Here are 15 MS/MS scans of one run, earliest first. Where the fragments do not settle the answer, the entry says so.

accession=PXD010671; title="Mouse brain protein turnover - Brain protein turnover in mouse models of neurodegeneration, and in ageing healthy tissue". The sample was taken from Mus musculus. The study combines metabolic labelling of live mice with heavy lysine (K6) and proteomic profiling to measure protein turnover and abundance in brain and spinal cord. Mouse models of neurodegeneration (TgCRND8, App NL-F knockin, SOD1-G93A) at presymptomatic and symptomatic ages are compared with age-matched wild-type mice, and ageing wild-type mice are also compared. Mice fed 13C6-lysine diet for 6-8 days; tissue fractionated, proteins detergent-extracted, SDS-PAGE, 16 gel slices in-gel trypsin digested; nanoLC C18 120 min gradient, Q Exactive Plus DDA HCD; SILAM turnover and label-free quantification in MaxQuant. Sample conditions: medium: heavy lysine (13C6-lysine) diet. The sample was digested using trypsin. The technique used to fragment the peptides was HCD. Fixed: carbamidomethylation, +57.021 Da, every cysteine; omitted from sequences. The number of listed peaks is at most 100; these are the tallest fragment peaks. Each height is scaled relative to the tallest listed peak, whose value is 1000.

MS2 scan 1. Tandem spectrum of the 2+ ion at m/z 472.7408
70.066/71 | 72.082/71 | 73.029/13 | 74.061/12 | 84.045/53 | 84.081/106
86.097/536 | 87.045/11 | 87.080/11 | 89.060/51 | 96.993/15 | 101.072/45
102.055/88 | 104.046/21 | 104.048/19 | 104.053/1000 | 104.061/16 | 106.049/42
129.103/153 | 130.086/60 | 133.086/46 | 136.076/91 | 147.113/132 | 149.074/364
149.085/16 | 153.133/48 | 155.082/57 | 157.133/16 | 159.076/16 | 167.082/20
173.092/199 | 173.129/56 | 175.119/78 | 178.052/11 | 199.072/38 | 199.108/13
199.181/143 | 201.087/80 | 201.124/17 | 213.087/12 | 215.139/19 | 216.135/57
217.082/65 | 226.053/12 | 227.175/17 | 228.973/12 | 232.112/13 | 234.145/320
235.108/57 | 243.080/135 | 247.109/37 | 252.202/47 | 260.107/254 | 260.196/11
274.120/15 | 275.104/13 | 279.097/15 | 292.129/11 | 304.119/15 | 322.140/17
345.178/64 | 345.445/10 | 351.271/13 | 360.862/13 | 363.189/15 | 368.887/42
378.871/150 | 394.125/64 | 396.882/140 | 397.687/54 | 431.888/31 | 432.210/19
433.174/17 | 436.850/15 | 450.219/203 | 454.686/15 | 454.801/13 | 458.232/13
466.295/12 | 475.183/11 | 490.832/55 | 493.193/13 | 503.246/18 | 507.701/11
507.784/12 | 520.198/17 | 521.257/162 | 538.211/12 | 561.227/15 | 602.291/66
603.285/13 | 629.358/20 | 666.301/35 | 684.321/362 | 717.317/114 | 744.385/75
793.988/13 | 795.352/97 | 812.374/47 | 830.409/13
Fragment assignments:
mz,ion
72.082,Imm-V
84.045,Imm-E-H2O
102.055,Imm-E
136.076,Imm-Y
153.133,y1
173.092,a2
201.087,b2
252.202,y2
351.271,y3
466.295,y4
629.358,y5
744.385,y6
Possible identities:
  AEDYDVVK[+6.0201] (prob. 70%)
  none of these (prob. 30%)

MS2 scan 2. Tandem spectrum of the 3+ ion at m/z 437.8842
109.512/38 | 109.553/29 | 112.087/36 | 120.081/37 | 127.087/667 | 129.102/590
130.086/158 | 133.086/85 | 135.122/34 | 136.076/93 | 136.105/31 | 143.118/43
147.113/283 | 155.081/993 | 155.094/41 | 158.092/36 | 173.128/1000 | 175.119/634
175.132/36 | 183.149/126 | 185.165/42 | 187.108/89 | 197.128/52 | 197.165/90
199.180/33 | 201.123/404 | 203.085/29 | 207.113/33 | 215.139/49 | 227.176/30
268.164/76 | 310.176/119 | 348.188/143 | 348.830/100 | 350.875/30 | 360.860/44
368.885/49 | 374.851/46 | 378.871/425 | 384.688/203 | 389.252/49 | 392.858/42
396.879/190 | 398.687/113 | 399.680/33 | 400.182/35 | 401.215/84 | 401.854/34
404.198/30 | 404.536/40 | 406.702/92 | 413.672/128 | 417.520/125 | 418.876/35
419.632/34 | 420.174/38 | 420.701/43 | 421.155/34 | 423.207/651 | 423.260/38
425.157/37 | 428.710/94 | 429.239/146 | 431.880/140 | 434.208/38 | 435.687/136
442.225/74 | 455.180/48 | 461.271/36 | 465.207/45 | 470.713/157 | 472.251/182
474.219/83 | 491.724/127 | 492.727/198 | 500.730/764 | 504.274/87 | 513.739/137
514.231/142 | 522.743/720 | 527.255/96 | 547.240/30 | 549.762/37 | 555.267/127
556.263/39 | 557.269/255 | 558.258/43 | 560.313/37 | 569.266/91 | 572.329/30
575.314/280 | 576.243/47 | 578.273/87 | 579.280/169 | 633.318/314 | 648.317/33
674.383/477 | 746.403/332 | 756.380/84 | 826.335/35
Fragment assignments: no assignments
Possible identities: not identified

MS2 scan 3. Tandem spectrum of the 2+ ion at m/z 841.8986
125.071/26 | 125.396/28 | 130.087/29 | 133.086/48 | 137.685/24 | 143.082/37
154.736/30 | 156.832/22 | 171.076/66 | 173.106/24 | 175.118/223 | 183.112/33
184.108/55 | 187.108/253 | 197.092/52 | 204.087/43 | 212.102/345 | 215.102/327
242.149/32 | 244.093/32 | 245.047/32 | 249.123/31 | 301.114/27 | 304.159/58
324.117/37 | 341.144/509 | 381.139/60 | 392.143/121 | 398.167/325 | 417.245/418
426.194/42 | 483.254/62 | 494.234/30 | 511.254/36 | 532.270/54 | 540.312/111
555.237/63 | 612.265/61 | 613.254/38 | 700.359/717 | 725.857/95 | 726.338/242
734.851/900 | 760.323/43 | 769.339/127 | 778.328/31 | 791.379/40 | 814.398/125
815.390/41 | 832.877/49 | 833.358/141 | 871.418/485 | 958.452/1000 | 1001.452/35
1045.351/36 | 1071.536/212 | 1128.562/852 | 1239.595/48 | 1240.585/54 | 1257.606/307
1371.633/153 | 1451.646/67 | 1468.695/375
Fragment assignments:
mz,ion
175.118,y1
184.108,internal-PN-CO
187.108,a2
197.092,b2-H2O
212.102,internal-PN
215.102,b2
244.093,internal-NE
301.114,internal-NEG
304.159,y2
341.144,internal-PNE
398.167,internal-PNEG
417.245,y3
426.194,b4
532.270,y4
555.237,b5
612.265,b6
700.359,y6
726.338,y14-NH3^2+
734.851,y14^2+
814.398,y7
871.418,y8
958.452,y9
1071.536,y10
1128.562,y11
1239.595,y12-H2O
1240.585,y12-NH3
1257.606,y12
1371.633,y13
1468.695,y14
Possible identities:
  [+26.0157]-TSPNEGLSGNPADLER (prob. 65%)
  none of these (prob. 35%)

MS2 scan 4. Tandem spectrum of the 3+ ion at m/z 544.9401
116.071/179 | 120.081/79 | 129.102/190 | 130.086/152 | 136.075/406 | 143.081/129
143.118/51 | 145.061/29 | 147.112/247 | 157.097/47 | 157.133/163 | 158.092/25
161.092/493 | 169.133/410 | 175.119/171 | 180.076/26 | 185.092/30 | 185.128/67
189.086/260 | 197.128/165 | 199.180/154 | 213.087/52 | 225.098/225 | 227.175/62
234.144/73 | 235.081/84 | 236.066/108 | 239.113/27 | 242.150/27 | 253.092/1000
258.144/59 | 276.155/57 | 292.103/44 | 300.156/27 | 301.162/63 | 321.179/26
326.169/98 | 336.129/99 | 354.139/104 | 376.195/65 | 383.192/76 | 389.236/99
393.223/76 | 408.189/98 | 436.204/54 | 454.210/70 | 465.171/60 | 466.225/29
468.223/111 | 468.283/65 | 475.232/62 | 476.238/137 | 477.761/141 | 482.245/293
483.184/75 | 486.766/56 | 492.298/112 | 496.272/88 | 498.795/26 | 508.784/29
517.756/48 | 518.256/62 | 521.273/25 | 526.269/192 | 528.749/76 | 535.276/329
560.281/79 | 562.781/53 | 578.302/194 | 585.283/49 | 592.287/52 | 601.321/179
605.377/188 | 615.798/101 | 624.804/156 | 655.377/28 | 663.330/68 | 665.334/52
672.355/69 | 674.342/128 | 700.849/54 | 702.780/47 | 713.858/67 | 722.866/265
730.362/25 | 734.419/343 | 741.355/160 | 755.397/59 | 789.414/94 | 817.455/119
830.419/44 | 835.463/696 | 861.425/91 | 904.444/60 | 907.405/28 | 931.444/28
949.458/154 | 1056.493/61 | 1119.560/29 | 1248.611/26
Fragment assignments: no assignments
Possible identities: unknown

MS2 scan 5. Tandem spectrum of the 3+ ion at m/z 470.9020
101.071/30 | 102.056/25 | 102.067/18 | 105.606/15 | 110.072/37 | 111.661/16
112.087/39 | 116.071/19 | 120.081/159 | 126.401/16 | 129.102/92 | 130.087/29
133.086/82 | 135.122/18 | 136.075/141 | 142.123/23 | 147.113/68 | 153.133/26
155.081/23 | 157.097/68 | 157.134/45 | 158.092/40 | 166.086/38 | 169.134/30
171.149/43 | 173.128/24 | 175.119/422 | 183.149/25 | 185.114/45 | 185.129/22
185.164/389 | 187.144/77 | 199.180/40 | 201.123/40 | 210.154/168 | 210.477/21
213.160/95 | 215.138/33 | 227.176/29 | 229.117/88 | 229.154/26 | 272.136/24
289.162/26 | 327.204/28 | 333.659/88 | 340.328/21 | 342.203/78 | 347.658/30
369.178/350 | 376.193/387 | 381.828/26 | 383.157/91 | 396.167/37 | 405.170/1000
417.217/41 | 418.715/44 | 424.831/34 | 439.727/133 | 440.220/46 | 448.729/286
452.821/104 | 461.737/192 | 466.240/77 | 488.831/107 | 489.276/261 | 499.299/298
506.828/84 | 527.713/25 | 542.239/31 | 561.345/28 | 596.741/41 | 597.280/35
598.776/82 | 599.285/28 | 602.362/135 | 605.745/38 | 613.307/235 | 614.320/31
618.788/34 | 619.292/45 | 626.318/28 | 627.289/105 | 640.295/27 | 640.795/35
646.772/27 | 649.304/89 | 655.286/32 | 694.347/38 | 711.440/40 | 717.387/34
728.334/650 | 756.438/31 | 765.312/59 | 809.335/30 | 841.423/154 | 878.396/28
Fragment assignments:
mz,ion
101.071,Imm-Q
112.087,Imm-R-NH3
158.092,y1-NH3
175.119,y1
187.144,a2
215.138,b2
272.136,y2-NH3
289.162,y2
376.193,y3
489.276,y4
542.239,y9^2+
598.776,y10^2+
602.362,y5
640.295,y11-H2O^2+
640.795,y11-NH3^2+
649.304,y11^2+
717.387,y6
809.335,b7
Possible identities:
  LTLAQEDLISNR with a calcium ion in place of two protons (+37.947 Da) (unlocalised) (prob. 90%)

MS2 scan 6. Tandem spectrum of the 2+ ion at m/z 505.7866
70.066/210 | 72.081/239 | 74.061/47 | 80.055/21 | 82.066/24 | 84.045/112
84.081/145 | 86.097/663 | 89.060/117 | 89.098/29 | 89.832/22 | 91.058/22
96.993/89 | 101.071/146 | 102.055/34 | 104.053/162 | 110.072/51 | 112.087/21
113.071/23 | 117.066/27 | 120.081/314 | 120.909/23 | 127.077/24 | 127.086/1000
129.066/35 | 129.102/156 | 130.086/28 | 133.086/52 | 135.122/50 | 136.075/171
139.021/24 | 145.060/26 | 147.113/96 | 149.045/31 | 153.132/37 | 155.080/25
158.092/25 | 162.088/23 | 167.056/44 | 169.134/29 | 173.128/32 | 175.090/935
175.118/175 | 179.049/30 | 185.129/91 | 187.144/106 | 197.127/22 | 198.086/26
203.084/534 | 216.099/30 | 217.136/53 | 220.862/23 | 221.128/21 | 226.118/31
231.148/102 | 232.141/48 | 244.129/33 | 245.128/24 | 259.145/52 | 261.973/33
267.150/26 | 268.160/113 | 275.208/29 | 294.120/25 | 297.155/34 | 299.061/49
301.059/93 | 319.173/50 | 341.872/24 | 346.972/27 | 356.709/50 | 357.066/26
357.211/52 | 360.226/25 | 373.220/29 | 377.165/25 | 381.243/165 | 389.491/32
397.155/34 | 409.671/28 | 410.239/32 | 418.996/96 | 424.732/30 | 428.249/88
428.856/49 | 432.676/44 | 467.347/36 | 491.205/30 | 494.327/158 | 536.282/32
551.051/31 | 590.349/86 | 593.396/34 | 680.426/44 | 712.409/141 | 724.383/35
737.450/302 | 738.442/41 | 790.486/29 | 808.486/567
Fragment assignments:
mz,ion
72.081,Imm-V
86.097,Imm-L/I
101.071,internal-AG-CO
104.053,Imm-M
117.066,internal-GS-CO
129.066,internal-AG
135.122,y1-H2O
145.060,internal-GS
153.132,y1
175.090,a2
198.086,internal-AGS-H2O
203.084,b2
216.099,internal-AGS
226.118,internal-GSV-H2O
244.129,internal-GSV
268.160,y2
357.211,internal-GSVL
360.226,y7-H2O^2+
381.243,y3
494.327,y4
593.396,y5
680.426,y6
737.450,y7
808.486,y8
Possible identities:
  AMAGSVLLDK[+6.0201] (prob. 99%)
Share of listed intensity explained: 46%; Backbone bonds with an ion: 8 of 9

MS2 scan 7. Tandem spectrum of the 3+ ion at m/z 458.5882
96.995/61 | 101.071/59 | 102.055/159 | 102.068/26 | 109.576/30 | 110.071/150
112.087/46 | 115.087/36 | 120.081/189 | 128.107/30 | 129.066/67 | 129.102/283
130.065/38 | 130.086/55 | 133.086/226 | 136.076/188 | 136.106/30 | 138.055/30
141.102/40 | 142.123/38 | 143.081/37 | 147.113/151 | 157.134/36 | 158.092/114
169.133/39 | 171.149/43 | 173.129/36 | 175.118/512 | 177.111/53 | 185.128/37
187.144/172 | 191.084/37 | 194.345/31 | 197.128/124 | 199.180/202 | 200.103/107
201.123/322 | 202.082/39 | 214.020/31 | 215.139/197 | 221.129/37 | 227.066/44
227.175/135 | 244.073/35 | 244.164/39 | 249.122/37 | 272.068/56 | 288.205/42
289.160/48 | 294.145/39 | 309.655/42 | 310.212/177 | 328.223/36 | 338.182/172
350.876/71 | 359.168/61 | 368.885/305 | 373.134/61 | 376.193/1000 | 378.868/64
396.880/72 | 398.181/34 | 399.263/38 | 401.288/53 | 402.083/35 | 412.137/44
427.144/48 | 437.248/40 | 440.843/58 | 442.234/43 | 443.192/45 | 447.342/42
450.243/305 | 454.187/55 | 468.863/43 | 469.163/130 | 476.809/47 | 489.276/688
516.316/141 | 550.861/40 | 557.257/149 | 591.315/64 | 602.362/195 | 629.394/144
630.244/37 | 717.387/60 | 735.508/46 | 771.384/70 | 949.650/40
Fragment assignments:
mz,ion
101.071,Imm-Q
102.055,Imm-E
112.087,Imm-R-NH3
158.092,y1-NH3
175.118,y1
187.144,a2
197.128,b2-H2O
215.139,b2
289.160,y2
310.212,b3-H2O
328.223,b3
359.168,y3-NH3
373.134,internal-QED
376.193,y3
399.263,b4
489.276,y4
602.362,y5
717.387,y6
771.384,b7
Possible identities:
  LTLAQEDLISNR selected as M+1 (prob. 99%)
Share of listed intensity explained: 41%; Backbone bonds with an ion: 9 of 11

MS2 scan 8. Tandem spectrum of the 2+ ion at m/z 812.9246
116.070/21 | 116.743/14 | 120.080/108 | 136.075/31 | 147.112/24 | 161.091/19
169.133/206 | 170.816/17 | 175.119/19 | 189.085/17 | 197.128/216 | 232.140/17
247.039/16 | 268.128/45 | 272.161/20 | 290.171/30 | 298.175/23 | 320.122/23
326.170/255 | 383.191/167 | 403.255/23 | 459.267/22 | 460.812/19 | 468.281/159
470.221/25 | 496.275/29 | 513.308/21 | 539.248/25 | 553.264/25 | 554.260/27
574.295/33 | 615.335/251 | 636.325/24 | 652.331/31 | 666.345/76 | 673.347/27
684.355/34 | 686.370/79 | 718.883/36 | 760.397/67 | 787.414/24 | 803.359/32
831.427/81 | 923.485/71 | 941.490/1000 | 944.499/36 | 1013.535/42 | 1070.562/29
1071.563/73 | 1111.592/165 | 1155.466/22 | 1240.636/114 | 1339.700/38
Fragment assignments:
mz,ion
147.112,y1
161.091,a2
169.133,internal-PV-CO
189.085,b2
197.128,internal-PV
268.128,b3-H2O
272.161,y2-H2O
290.171,y2
326.170,internal-PVE
383.191,internal-PVEG
403.255,y3
496.275,internal-PVEGL
553.264,b6-H2O
615.335,y5
666.345,b7-H2O
684.355,b7
686.370,y6
718.883,y14^2+
787.414,y7
923.485,y9-H2O
941.490,y9
1111.592,y11
1240.636,y12
1339.700,y13
Possible identities:
  TSPVEGLPGTAPDLE[+14.0157]K (prob. 90%)
Share of listed intensity explained: 73%; Backbone bonds with an ion: 11 of 15

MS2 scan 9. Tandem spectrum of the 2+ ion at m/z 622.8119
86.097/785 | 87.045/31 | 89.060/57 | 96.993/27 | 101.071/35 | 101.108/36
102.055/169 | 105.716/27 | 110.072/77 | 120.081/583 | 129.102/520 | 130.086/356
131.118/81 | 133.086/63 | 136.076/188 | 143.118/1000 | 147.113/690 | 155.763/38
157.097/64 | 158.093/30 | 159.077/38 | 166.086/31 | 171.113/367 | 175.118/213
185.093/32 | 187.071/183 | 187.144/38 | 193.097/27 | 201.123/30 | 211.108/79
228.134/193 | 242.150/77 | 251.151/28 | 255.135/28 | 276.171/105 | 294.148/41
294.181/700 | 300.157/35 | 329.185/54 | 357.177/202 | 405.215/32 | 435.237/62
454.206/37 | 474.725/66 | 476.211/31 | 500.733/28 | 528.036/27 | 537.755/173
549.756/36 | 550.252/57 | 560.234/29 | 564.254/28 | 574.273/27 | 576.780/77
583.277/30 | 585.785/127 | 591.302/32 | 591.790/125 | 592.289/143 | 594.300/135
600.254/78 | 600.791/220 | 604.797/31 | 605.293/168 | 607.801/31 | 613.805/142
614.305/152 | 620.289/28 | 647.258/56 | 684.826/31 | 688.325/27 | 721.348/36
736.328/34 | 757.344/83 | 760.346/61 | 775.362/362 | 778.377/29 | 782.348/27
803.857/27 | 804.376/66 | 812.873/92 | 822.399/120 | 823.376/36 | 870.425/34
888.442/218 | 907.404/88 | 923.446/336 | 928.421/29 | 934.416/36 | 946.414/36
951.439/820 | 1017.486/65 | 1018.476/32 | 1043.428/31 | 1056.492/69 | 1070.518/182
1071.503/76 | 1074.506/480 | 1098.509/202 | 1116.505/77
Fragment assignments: no assignments
Possible identities: no peptide assigned

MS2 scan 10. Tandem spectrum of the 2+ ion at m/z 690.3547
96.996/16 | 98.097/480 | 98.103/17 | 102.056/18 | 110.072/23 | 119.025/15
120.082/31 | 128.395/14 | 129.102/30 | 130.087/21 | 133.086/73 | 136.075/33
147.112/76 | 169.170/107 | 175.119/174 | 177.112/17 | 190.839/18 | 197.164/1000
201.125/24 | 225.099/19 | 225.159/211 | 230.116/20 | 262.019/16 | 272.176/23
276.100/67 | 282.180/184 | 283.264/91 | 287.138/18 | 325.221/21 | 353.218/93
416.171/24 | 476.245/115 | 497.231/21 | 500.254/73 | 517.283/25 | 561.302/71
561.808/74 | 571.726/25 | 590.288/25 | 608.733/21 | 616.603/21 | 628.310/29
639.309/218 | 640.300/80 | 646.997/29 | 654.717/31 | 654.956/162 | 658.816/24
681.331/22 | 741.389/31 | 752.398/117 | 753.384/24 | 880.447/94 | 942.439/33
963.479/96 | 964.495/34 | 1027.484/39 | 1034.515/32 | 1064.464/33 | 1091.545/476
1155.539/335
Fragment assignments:
mz,ion
98.097,a1
136.075,Imm-Y
175.119,y1
197.164,a2
225.159,b2
276.100,internal-M[+15.9949]Q
282.180,b3
325.221,a4
353.218,b4
476.245,y4
500.254,b5
628.310,b6
639.309,y5
741.389,b7
752.398,y6
880.447,y7
1027.484,y8
1091.545,y10-CH4SO
1155.539,y10
Possible identities:
  [+26.0157]-VVGAM[+15.9949]QLYSVDR (prob. 90%)
Share of listed intensity explained: 70%; Backbone bonds with an ion: 8 of 11

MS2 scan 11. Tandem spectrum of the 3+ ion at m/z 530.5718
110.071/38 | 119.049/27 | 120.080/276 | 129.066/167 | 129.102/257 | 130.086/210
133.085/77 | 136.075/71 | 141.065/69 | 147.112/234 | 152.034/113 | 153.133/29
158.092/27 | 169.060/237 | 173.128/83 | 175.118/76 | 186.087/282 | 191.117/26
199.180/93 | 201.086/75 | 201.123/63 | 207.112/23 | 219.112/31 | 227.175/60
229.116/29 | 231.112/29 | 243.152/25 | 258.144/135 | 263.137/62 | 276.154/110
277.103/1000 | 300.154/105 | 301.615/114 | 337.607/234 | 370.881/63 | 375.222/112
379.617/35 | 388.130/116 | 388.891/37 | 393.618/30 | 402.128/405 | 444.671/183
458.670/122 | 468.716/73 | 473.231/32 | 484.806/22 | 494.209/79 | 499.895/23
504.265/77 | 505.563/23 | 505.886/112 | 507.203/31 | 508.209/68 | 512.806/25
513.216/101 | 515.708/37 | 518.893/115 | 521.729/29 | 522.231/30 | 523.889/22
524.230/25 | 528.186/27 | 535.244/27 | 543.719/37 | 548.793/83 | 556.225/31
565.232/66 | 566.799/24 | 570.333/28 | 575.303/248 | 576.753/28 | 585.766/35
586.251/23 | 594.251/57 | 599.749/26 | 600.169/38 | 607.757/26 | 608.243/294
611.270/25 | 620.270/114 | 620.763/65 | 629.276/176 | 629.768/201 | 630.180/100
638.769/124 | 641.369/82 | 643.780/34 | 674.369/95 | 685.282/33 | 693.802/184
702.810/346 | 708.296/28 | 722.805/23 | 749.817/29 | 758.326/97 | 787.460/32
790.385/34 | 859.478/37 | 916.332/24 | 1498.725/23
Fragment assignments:
mz,ion
120.080,Imm-F
129.102,y1-H2O
130.086,y1-NH3
147.112,y1
158.092,a2
169.060,b2-NH3
186.087,b2
258.144,y2-H2O
276.154,y2
300.154,internal-VAE
375.222,y3
504.265,y4
535.244,y9^2+
575.303,y5
576.753,y10-H2O^2+
585.766,y10^2+
620.270,y11-H2O^2+
620.763,y11-NH3^2+
629.276,y11^2+
674.369,y6
693.802,y12-H2O^2+
702.810,y12^2+
758.326,y13-NH3^2+
787.460,y7
916.332,b8
Possible identities:
  GQFSTDELVAEVEK + a calcium ion in place of two protons (+37.947 Da) (site open) (prob. 90%)

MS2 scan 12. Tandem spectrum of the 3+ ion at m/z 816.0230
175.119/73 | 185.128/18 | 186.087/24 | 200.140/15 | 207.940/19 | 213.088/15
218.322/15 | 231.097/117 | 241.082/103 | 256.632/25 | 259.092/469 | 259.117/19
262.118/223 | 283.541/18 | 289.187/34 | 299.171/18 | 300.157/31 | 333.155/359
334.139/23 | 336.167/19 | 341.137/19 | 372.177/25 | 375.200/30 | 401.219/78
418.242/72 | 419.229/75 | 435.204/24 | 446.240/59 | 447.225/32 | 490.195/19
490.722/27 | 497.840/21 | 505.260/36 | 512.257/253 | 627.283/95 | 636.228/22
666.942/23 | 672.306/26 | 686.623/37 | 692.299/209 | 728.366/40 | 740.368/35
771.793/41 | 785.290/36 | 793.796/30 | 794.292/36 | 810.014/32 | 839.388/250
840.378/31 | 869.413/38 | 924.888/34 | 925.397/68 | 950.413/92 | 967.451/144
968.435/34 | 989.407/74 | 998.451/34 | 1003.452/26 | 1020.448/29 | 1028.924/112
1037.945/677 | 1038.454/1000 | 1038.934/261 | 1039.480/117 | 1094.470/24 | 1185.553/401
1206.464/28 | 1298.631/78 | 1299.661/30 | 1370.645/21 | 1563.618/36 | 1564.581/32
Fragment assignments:
mz,ion
175.119,y1
231.097,a2
241.082,b2-H2O
256.632,y4^2+
259.092,b2
372.177,b3
375.200,y3
435.204,y7^2+
490.722,y8-H2O^2+
512.257,y4
627.283,y5
692.299,y17^3+
740.368,y6
810.014,prec-H2O^3+
840.378,y14-H2O^2+
869.413,y7
924.888,y15^2+
925.397,y15^2+ isotope
989.407,y16^2+
998.451,y8
1028.924,y17-H2O^2+
1037.945,y17^2+
1038.454,y17^2+ isotope
1094.470,y18^2+
Possible identities:
  EEIPEEELNEDVEEIDHAER with a sodium ion in place of a proton (+21.982 Da) (unlocalised) (prob. 90%)

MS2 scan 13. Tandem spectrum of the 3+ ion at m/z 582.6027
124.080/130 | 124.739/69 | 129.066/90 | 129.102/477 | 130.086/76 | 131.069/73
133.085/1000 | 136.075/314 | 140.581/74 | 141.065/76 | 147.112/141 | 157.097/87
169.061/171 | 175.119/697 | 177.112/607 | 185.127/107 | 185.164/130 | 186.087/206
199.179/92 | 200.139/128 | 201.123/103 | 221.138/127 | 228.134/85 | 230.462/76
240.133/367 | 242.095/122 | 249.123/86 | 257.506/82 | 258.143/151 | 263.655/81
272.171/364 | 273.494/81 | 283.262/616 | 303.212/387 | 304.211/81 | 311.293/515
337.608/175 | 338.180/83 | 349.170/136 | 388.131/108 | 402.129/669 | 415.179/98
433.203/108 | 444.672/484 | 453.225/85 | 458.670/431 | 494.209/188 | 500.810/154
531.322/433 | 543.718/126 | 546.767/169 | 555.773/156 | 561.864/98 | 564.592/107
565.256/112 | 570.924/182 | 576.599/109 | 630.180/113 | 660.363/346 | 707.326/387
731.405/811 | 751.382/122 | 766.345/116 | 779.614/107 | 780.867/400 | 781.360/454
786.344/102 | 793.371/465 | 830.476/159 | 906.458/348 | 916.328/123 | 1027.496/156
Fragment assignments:
mz,ion
169.061,b2-NH3
175.119,y1
186.087,b2
303.212,y2
531.322,y4
546.767,y9-H2O^2+
555.773,y9^2+
576.599,prec-H2O^3+
660.363,y5
707.326,y12^2+
731.405,y6
780.867,y13^2+
786.344,b14^2+
830.476,y7
916.328,b8
Possible identities:
  GQFSTDELVAEVEKR with a calcium ion in place of two protons (+37.947 Da) (unlocalised) (prob. 90%)

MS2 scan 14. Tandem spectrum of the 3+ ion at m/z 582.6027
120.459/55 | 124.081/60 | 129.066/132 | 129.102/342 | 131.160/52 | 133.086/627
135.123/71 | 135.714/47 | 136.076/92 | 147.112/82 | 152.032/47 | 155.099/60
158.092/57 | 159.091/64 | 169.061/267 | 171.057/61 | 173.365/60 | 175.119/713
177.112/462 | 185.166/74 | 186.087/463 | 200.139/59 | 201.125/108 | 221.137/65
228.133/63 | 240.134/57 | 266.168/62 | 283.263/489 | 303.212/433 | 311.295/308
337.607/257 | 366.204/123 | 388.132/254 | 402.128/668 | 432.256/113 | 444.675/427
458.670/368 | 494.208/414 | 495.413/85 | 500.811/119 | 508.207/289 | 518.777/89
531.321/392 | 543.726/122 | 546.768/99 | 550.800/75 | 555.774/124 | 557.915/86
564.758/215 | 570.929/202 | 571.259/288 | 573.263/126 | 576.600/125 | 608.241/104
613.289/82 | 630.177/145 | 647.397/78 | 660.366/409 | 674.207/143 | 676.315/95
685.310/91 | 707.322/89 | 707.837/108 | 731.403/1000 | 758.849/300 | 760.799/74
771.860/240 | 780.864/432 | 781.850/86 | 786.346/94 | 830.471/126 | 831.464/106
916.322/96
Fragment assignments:
mz,ion
158.092,a2
169.061,b2-NH3
175.119,y1
186.087,b2
266.168,y4^2+
303.212,y2
366.204,y6^2+
432.256,y3
531.321,y4
576.600,prec-H2O^3+
613.289,y10^2+
660.366,y5
674.207,b6
707.322,y12^2+
731.403,y6
771.860,y13-H2O^2+
780.864,y13^2+
786.346,b14^2+
830.471,y7
Possible identities:
  GQFSTDELVAEVEKR with a calcium ion in place of two protons (+37.947 Da); the site is not settled (prob. 90%)

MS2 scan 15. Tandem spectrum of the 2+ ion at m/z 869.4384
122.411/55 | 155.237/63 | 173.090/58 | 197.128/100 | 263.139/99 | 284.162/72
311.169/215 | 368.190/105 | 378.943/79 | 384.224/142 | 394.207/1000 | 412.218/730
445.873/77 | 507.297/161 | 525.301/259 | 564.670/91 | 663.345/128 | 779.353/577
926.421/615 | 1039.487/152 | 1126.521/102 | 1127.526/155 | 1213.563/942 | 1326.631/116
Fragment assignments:
mz,ion
197.128,b2
311.169,b3
384.224,a4
394.207,b4-H2O
412.218,b4
507.297,b5-H2O
525.301,b5
779.353,y9
926.421,y10
1039.487,y11
1126.521,y12
1213.563,y13
1326.631,y14
Possible identities:
  [+26.0157]-LGNTISSLFGGGTSSDAK (prob. 40%)
  none of these (prob. 60%)